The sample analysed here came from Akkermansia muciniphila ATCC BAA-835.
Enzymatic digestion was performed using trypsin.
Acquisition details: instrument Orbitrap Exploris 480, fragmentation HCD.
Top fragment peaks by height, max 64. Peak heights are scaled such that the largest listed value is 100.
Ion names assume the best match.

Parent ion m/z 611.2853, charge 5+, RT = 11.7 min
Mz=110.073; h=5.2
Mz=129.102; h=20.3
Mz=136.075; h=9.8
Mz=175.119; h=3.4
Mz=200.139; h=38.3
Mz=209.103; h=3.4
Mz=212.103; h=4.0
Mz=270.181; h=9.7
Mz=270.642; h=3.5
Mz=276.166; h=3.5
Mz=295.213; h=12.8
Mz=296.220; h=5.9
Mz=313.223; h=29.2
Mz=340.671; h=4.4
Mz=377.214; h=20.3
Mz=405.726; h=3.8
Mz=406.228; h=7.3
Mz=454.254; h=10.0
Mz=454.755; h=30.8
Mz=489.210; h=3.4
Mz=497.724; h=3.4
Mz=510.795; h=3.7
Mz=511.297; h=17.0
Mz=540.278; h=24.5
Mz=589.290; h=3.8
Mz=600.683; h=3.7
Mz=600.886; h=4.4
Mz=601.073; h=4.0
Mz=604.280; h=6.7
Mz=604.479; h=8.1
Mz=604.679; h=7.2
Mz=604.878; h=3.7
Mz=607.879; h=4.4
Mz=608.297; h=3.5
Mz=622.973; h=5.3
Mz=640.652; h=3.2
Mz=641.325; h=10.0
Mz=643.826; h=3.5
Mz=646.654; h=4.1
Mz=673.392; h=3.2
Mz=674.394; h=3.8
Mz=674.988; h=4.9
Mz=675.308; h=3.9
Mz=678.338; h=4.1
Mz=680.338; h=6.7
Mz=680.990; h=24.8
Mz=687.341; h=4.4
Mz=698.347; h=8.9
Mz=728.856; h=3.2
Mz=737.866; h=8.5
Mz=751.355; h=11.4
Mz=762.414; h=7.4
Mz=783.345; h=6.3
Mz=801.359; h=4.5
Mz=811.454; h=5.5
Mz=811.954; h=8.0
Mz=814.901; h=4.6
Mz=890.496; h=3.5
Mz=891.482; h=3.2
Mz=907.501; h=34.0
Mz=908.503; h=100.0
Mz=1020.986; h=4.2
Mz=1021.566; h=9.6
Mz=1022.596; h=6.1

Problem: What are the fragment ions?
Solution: 175.119 (y1 +R), 276.166 (y2 +T), 377.214 (y3 +T), 540.278 (y4 +Y), 270.642 (y4^2+), 641.325 (y5 +T), 698.347 (y6 +G), 801.359 (y7 +C), 643.826 (b12^2+), 687.341 (b13^2+ +S), 737.866 (b14^2+ +T), 814.901 (b16^2+ +PG), 589.290 (b17^3+ +H), 622.973 (b18^3+ +T), 646.654 (b19^3+ +A), 1020.986 (b20^2+ +C), 680.990 (b20^3+), 751.355 (b22^3+ +PN), 680.338 (y6-H2O), 340.671 (y6-H2O^2+), 783.345 (y7-H2O), 497.724 (y9-H2O^2+), 1021.566 (b9-H2O), 678.338 (b13-H2O^2+), 728.856 (b14-H2O^2+), 607.879 (precursor-NH3^5+), 212.103 (PN internal), 110.073 (imm(H)), 136.075 (imm(Y))

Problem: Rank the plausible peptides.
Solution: APKLRKCQNCGSSTPGHTACPNCGTYTTR, 98%

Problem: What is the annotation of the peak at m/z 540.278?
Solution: The peak at m/z 540.278 is the ion y4, which here means the last 4 residues (YTTR), charge 1+.

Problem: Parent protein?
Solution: Large ribosomal subunit protein bL32 (rpmF, B2UMG0), residues 24 to 52.